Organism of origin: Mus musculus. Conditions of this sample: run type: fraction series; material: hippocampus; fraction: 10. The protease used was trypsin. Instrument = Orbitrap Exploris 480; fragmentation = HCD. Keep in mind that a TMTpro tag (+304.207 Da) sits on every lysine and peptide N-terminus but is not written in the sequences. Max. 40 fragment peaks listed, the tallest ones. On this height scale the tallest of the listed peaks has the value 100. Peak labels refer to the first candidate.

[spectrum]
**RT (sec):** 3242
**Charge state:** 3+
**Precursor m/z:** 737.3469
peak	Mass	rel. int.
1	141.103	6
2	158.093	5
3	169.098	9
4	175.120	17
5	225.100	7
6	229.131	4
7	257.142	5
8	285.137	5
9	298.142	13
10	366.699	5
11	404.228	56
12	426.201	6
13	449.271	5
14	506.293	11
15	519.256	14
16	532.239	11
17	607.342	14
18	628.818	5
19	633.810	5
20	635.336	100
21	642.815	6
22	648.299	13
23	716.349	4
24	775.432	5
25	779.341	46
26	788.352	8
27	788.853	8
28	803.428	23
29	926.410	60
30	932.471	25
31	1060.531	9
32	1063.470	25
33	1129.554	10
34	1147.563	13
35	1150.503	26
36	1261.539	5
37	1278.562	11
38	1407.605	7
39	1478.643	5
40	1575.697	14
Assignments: {"y1 +R": 175.120, "y4 +GTA": 404.228, "y5 +D": 519.256, "y6 +E": 648.299, "y7 +M": 779.341, "y8 +F": 926.410, "y9 +H": 1063.470, "y9 2+": 532.239, "y10 +S": 1150.503, "y11 +Q": 1278.562, "y12 +E": 1407.605, "y13 +A": 1478.643, "y14 +P": 1575.697, "y14 2+": 788.352, "b2 +GS": 449.271, "b3 +G": 506.293, "b4 +E": 635.336, "b6 +PA": 803.428, "b7 +E": 932.471, "b8 +Q": 1060.531, "b9 +S": 1147.563, "b10 2+ +H": 642.815, "b11 2+ +F": 716.349, "y1-NH3": 158.093, "y2-NH3": 229.131, "y11-NH3": 1261.539, "b9-H2O": 1129.554, "b10-H2O 2+": 633.810, "a4": 607.342, "a6": 775.432, "int(PA-CO)": 141.103, "int(PA)": 169.098, "int(SH)": 225.100, "int(HF-CO)": 257.142, "int(HF)": 285.137, "int(EPA)": 298.142, "int(PAEQ)": 426.201, "y14 2+ M+1": 788.853}
Peptide candidates:
- GSGEPAEQSHFMEDGTAR (confidence 99%)
Mods: only the fixed ones; Molecular formula: C85[13C]7H141N25[15N]2O34S; Monoisotopic mass: 2209.0031 Da; Protein: Caskin-1 (Caskin1, Q6P9K8); Species: Mus musculus; Measured neutral mass: 2209.019 Da; Order not shown by the fragments: G1-S2, G15-A17